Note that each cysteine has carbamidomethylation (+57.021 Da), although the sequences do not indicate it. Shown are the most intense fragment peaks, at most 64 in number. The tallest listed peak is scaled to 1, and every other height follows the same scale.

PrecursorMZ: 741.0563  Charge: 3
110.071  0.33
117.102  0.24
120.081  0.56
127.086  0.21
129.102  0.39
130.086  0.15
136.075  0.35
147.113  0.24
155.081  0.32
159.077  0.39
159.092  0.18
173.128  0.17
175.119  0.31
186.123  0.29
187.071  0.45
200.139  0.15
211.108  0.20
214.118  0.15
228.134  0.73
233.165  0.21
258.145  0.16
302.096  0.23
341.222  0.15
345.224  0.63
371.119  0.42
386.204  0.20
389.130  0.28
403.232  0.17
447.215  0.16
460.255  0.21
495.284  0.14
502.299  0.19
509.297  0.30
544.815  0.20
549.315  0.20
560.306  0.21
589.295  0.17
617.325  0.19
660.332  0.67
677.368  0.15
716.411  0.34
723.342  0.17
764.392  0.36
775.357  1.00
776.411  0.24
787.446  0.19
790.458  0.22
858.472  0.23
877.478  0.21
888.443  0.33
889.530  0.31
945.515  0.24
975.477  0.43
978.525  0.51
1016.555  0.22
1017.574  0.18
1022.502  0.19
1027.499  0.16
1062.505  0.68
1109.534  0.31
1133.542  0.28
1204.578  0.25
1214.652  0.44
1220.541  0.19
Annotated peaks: 175.119 y1 +R; 345.224 y3 +GL; 460.255 y4 +D; 589.295 y5 +E; 660.332 y6 +A; 775.357 y7 +D; 888.443 y8 +I; 975.477 y9 +S; 1062.505 y10 +S; 1133.542 y11 +A; 1204.578 y12 +A; 228.134 b2 +VQ; 341.222 b3 +L; 889.530 b8; 1017.574 b9 +Q; 509.297 b9(2+); 544.815 b10(2+) +A; 211.108 b2-NH3; 200.139 a2; 159.077 int(AS); 187.071 int(DA); 302.096 int(EDG); 110.071 imm(H)
Possible peptides:
#1 VQLVQHAIQAASSIDAEDGLR [0.99]
Chemical formula: C94H157N29O33
Share of listed intensity explained: 46%
Bonds covered: 14 of 20
Protein match: ER degradation-enhancing alpha-mannosidase-like protein 3 (Edem3, Q2HXL6)
Neutral mass: 2220.147 Da
Order taken from the database: V1-Q2, V4-I8, G19-L20

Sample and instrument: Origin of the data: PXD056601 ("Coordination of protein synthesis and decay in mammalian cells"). The sample was taken from Mus musculus. For digestion, trypsin was used. Recorded with HCD fragmentation (instrument: Orbitrap Exploris 480).